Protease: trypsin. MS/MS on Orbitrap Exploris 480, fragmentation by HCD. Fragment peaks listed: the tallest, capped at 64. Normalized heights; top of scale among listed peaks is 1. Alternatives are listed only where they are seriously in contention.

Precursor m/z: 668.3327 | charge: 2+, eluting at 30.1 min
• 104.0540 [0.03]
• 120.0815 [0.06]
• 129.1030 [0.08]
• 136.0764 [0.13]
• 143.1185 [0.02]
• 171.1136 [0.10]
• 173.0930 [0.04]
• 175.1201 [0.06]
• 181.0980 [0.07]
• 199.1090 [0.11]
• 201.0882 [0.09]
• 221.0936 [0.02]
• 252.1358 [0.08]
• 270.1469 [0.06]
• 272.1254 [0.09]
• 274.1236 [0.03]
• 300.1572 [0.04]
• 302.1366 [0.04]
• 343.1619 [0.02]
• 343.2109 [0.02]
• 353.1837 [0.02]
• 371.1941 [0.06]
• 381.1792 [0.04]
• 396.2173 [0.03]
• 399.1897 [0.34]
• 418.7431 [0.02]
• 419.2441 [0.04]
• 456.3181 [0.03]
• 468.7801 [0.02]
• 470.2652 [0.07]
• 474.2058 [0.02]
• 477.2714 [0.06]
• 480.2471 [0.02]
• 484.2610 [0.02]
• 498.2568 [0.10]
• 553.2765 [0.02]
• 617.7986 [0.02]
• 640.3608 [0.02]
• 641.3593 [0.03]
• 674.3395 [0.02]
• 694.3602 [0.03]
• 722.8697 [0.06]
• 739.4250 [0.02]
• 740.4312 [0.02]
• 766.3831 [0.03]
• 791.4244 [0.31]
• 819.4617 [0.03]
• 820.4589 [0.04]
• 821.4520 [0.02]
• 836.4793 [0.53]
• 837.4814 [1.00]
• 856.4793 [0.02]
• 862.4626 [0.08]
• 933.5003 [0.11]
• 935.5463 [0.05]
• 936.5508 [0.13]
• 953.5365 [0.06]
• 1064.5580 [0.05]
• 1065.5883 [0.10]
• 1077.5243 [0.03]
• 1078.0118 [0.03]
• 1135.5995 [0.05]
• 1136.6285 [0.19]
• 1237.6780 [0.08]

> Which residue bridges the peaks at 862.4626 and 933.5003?
With a residue mass of 71.0371, alanine (A) matches the gap of 71.0377.

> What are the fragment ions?
104.05 Imm-M | 120.08 Imm-F | 173.09 a_2 | 175.12 y_1 | 201.09 b_2 | 272.13 b_3 | 343.21 y_3 | 396.22 y_7²⁺ | 474.21 b_5 | 791.42 y_7 | 862.46 y_8 | 933.50 y_9

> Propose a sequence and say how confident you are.
AEAMAAPGFFPAR
Probability: 99%

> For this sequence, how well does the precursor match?
m/z calculated: 668.3293. Resulting error: +5.0 ppm.

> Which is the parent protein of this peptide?
histidine kinase (C3Y92_04550, A0A4P6HKX0, Solidesulfovibrio carbinolicus), residues 174 to 186.

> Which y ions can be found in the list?
y1, y3, y7, y8 and y9.

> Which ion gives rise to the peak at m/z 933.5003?
What appears at m/z 933.5003 is y_9, namely the last 9 residues (AAPGFFPAR), charge 1+.